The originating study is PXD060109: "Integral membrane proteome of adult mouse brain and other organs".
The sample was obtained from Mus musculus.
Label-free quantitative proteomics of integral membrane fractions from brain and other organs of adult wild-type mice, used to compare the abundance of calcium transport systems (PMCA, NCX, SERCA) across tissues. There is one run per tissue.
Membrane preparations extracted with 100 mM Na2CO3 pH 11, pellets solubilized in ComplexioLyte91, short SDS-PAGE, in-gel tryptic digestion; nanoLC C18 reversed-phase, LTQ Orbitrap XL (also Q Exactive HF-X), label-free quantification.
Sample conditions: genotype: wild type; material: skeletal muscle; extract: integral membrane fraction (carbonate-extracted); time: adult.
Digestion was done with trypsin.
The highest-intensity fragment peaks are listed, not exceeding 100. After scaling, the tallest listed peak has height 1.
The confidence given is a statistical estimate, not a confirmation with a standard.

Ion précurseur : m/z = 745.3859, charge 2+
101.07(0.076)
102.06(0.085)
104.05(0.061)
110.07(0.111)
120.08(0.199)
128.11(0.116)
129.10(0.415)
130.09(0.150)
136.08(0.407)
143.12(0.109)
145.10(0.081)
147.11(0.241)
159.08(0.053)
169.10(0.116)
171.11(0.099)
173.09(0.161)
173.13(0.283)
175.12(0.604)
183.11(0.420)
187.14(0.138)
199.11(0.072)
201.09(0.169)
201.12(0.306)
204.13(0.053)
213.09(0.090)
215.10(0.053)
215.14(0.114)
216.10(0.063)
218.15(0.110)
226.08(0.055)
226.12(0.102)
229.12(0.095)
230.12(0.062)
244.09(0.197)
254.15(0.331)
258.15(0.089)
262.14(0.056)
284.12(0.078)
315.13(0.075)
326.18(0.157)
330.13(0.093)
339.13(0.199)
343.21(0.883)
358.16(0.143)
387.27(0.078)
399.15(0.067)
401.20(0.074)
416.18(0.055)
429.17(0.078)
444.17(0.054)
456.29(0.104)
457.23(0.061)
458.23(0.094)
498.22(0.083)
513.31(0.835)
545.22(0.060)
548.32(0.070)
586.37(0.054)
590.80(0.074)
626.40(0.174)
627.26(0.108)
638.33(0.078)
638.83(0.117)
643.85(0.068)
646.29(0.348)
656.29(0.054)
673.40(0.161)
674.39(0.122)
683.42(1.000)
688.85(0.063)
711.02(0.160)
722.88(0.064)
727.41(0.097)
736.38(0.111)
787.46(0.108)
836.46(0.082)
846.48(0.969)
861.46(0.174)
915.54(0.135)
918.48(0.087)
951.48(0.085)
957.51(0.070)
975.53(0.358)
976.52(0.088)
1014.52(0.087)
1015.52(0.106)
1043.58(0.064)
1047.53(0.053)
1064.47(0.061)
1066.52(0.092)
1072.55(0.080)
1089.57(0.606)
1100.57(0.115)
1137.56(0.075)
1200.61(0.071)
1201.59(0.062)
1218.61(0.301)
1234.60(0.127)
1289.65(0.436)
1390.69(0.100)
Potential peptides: {"VTAENEYGIGLPAR": "99%"}
Calculated mass: 1488.7573 Da
Bond coverage: 12 of 13
Protein match: Titin (Ttn, A2ASS6)
Protein positions: 24896-24909
Organism: Mus musculus
Peak labels: 102.06 [immonium E], 136.08 [immonium Y], 143.12 [int(GI-CO)], 145.10 [int(TA-CO)], 169.10 [int(PA)], 171.11 [int(GI)], 173.09 [int(TA)], 173.13 [a(2)], 175.12 [y(1)], 183.11 [b(2)-H2O], 201.09 [int(AE)], 201.12 [b(2)], 216.10 [int(EN-CO)], 226.08 [int(EN-H2O)], 244.09 [int(EN)], 254.15 [b(3)-H2O], 315.13 [int(AEN)], 326.18 [y(3)-NH3], 343.21 [y(3)], 401.20 [b(4)], 416.18 [int(TAEN)], 444.17 [int(AENE)], 456.29 [y(4)], 498.22 [b(5)-NH3], 513.31 [y(5)], 626.40 [y(6)], 627.26 [b(6)-NH3], 683.42 [y(7)], 736.38 [precursor-H2O++], 846.48 [y(8)], 957.51 [y(9)-H2O], 975.53 [y(9)], 1072.55 [y(10)-NH3], 1089.57 [y(10)], 1200.61 [y(11)-H2O], 1201.59 [y(11)-NH3], 1218.61 [y(11)], 1289.65 [y(12)], 1390.69 [y(13)]